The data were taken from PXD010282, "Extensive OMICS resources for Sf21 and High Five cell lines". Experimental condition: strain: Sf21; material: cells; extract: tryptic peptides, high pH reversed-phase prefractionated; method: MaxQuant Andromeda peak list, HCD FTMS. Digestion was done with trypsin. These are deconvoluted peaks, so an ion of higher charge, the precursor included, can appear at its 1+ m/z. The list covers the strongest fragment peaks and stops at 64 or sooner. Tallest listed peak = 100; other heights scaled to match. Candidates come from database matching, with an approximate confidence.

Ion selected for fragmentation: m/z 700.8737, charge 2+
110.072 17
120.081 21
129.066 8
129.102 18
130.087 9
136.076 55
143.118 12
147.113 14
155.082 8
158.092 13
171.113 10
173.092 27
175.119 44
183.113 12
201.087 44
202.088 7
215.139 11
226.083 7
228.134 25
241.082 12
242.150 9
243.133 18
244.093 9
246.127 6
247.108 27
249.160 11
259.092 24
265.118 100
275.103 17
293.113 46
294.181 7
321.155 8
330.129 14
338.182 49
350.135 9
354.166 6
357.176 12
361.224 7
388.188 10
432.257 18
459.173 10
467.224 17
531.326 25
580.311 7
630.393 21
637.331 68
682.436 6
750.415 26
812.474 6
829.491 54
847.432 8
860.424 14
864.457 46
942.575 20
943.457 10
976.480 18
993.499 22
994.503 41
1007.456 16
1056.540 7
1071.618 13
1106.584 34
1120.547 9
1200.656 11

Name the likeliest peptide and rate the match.
AEEELQAVVASVR
How sure: 99%

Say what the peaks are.
175.12 [y_1]; 361.22 [y_3]; 432.26 [y_4]; 531.33 [y_5]; 630.39 [y_6]; 829.49 [y_8]; 942.58 [y_9]; 1071.62 [y_10]; 1200.66 [y_11]; 201.09 [b_2]; 330.13 [b_3]; 459.17 [b_4]; 158.09 [y_1-17]; 173.09 [a_2]

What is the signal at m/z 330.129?
The signal at m/z 330.129 corresponds to b_3, namely the first 3 residues (AEE), charge 1+.

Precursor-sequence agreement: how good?
m/z (calc) = 700.8726; error = +1.5 ppm.

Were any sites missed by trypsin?
No site was missed.

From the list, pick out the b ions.
b2, b3 and b4.